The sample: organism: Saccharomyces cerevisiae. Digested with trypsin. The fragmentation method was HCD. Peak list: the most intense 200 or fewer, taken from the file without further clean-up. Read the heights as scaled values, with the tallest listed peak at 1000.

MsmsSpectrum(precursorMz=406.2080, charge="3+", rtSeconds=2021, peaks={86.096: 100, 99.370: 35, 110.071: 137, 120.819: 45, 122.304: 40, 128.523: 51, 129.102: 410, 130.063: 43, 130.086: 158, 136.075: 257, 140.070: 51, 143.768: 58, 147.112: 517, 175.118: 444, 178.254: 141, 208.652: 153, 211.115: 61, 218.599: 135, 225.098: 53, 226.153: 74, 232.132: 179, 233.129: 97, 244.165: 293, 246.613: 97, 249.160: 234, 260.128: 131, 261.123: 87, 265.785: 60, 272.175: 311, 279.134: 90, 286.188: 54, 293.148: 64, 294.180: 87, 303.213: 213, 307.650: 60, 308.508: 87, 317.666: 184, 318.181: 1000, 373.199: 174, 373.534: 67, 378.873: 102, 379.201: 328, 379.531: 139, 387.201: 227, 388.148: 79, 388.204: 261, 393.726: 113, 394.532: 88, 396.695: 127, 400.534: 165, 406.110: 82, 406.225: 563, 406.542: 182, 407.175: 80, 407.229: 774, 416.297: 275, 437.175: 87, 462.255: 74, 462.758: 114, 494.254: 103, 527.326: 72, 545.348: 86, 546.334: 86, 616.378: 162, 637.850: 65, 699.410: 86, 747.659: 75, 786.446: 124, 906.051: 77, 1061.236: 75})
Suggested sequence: QTHSM[Oxidation]AELKR (prob. 0.99)
Chemical formula: C49H85N17O17S
Calculated mass: 1215.6030 Da
Mass error: -0.7 ppm
Backbone bonds with an ion: 5 of 9
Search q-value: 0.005
Residues whose order the peaks leave open: Q1-T2, H3-M5, A6-E7
Fragment assignments: y1 (175.12); y3 (416.30); y2 (303.21); p-NH3^3 (400.53); y5 (616.38); y3^2 (208.65); imm H (110.07); b4-H2O^2 (218.60); y7-CH4SO (786.45); y8^2 (494.25); imm L/I (86.10); b4-NH3 (437.18); y6-CH4SO (699.41); y8-CH4SO^2 (462.26); y4-H2O (527.33); y2-NH3 (286.19)